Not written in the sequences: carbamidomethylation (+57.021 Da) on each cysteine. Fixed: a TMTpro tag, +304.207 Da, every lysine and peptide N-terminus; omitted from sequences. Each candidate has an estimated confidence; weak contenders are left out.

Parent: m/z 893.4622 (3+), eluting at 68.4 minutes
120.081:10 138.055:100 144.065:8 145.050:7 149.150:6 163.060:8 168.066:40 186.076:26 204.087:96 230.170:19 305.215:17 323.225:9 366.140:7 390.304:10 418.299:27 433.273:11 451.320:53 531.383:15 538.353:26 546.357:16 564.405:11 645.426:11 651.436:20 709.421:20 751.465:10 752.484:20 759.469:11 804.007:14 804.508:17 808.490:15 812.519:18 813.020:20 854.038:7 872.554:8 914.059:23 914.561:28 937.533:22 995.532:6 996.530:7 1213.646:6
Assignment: QLYVEFEGEQGVDEGGVSK (very strong, 99%)
Modifications: only the fixed ones; Chemical formula: C106[13C]14H186N24[15N]4O40; Calculated mass: 2677.3732 Da; Precursor mass error: -3.2 ppm; Bonds covered: 10 of 18; Source protein: Ubiquitin-protein ligase E3A (Ube3a, O08759); Location: 549-567
Peaks accounted for: [(120.081, "Imm-F"), (305.215, "whole tag"), (433.273, "b1"), (451.320, "y1"), (538.353, "y2"), (546.357, "b2"), (709.421, "b3"), (751.465, "y5"), (808.490, "b4"), (937.533, "b5"), (995.532, "y7"), (996.530, "y7 M+1"), (1213.646, "b7")]

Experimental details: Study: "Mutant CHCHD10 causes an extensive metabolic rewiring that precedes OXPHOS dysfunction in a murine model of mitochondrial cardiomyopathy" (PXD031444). This one is from Mus musculus. Experimental condition: material: heart. Digestion was done with trypsin. Data were collected with HCD fragmentation on Orbitrap Fusion Lumos.